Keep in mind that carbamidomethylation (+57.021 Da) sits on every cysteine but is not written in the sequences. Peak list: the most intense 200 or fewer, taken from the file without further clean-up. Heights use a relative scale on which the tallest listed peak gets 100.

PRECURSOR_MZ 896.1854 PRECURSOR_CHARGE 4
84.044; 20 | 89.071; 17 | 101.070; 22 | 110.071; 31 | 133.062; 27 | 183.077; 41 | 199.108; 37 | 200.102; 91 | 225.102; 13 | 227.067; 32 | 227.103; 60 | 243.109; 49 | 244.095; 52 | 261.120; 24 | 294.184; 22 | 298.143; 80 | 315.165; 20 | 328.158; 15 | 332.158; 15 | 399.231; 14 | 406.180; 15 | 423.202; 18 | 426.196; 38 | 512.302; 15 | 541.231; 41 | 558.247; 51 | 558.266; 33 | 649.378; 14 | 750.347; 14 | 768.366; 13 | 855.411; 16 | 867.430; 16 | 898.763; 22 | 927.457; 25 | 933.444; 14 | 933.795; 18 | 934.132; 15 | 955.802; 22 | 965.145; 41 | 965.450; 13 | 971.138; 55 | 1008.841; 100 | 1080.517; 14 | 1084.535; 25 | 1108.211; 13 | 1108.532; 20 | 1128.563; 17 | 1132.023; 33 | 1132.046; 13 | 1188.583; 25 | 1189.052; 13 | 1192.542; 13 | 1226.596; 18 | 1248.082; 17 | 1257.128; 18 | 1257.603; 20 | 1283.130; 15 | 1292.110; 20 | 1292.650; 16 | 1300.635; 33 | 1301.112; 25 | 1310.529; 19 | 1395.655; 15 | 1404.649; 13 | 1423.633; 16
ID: AQQGPSAQGKPTYFREEEEEIHSPTLLPEAQN
ID confidence: 90%
Other contenders: none
Mods: none
Theoretical neutral mass: 3580.7070 Da
Explained intensity: 59%
Bonds covered: 11 of 31
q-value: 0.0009
Species: Homo sapiens
Fragment annotation:
- immonium E-H2O, 84.04
- immonium Q, 101.07
- immonium H, 110.07
- y1, 133.06
- b2-NH3, 183.08
- internal PT, 199.11
- b2, 200.10
- internal PE, 227.10
- y2-H2O, 243.11
- y2-NH3, 244.10
- y2, 261.12
- internal PEA, 298.14
- b3, 328.16
- y3, 332.16
- internal HSPT, 423.20
- internal PEAQ, 426.20
- y5-NH3, 541.23
- y5, 558.25
- b8-H2O, 750.35
- b8, 768.37
- b25³⁺, 933.44
- b26³⁺, 971.14
- b27³⁺, 1008.84
- b20²⁺, 1132.02
- b21²⁺, 1188.58
- b22-H2O²⁺, 1248.08
- y21-H2O²⁺, 1257.60
- b23-NH3²⁺, 1292.11

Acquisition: Source organism: Homo sapiens. Experimental condition: material: induced pluripotent stem cells; strain: 32R1-P32. The digesting enzyme was trypsin. Mass spectrometer used: TripleTOF 5600.